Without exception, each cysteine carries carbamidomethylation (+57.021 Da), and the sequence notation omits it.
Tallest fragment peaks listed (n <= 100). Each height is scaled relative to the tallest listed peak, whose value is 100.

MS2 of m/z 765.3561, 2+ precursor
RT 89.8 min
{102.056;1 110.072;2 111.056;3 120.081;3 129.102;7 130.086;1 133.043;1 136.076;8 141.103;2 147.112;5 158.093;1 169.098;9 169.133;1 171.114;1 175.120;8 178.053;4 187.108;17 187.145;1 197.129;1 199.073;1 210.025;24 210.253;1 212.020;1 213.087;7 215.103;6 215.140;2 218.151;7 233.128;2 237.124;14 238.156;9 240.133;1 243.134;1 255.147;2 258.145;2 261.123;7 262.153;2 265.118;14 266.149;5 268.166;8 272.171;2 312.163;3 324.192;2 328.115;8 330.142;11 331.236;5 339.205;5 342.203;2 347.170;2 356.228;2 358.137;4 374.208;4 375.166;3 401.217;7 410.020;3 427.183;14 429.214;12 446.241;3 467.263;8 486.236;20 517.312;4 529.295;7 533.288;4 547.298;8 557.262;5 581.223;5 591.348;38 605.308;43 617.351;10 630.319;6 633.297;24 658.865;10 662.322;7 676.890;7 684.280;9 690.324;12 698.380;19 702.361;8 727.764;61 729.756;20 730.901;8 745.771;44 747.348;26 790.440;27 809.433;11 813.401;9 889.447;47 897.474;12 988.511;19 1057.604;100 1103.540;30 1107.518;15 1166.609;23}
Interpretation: DVDPDVDEQWLAK
Confidence: very strong
Could also be: none
Intensity explained: 16%; Species: Chlamydomonas reinhardtii; Observed mass: 1528.698 Da; Order taken from the database: D1-V2, D3-P4, D7-Q9
Explained peaks:
102.06,imm(E)
129.10,y1-H2O
130.09,y1-NH3
147.11,y1
187.11,a2
215.10,b2
218.15,y2
331.24,y3
427.18,b4
517.31,y4
889.45,y7
988.51,y8
1103.54,y9

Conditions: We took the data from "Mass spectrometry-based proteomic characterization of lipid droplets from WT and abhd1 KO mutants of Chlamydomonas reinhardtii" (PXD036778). Species sampled: Chlamydomonas reinhardtii. Sample details: material: isolated lipid droplets; treatment: nitrogen starvation; genotype: abhd1-1 knockout. Proteins were cut into peptides with trypsin. The peptides were measured on Q Exactive HF.